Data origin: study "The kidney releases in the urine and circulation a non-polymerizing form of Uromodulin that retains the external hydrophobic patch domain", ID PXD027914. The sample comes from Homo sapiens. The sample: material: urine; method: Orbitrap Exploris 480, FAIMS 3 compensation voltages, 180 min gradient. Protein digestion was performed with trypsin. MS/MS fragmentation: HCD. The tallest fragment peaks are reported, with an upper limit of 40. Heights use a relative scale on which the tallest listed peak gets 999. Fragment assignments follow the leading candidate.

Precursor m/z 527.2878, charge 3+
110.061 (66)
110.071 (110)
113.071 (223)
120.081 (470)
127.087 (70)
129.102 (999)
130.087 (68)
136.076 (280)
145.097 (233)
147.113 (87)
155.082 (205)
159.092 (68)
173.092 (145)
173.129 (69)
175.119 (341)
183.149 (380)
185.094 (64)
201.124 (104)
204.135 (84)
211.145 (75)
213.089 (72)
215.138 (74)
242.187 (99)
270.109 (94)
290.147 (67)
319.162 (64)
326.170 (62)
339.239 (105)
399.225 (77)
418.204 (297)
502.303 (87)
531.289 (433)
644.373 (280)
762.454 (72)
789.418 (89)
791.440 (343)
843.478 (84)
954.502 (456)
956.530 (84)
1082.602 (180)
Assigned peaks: {"175.119": "y1 +R", "290.147": "y2 +D", "418.204": "y3 +Q", "531.289": "y4 +I", "644.373": "y5 +I", "791.440": "y6 +F", "954.502": "y7 +Y", "1082.602": "y8 +K", "173.092": "b2 +AT", "789.418": "b7", "155.082": "b2-H2O", "270.109": "b3-H2O", "145.097": "a2", "183.149": "internal PL-CO", "185.094": "internal DP-CO", "211.145": "internal PL", "213.089": "internal DP", "242.187": "internal LK", "326.170": "internal DPL", "339.239": "internal PLK", "502.303": "internal PLKY", "762.454": "internal PLKYFI", "120.081": "immonium F", "136.076": "immonium Y"}
Rank 1: ATDPLKYFIIQDR
Chance of being right: 99%
Molecular formula: C73H114N18O21
Mass error: +0.6 ppm
Explained intensity: 68%
Cleavages seen: 9 of 12
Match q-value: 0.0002
Protein: Uromodulin (UMOD, P07911)
Neutral mass: 1578.842 Da
Order not fixed by the main ion series: A1-T2, D3-L5